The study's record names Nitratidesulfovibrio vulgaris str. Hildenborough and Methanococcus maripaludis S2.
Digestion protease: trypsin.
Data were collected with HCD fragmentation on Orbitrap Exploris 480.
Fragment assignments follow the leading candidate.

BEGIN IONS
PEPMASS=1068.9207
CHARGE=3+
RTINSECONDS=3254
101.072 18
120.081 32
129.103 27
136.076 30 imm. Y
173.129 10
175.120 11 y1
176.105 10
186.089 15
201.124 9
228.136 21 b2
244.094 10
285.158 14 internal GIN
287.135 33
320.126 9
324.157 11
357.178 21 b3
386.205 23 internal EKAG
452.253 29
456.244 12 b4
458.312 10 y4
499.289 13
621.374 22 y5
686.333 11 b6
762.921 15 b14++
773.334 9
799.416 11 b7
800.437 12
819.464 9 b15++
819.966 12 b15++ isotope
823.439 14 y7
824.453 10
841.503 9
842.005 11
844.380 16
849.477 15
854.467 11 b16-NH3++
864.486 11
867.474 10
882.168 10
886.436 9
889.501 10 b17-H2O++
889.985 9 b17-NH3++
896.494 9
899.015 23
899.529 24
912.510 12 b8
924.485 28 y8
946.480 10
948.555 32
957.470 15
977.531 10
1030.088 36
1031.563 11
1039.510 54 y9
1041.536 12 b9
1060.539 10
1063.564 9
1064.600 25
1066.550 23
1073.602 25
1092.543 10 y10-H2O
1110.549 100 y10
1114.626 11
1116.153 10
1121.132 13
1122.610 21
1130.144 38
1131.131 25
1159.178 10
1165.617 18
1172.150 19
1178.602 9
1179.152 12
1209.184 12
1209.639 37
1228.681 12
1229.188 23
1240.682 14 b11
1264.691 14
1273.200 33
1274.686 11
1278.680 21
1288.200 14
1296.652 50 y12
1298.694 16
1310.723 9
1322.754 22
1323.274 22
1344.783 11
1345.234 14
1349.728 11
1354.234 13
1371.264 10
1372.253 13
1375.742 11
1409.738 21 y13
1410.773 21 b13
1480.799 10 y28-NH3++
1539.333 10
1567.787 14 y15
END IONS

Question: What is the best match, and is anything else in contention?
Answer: LNEVTEILEKAGINISALSVADTSDYGILR
Probability correct: 90%

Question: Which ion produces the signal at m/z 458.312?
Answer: The ion at m/z 458.312 is y4, corresponding to the last 4 residues (GILR), charge 1+.

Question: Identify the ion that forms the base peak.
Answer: m/z 1110.549 is labelled y10, which refers to the last 10 residues (ADTSDYGILR), charge 1+.

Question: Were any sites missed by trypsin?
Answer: The peptide has 1, after K10.

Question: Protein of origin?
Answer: Acetohydroxyacid synthase small subunit Related (MMP0716, Q6LZB3, Methanococcus maripaludis), residues 17 to 46.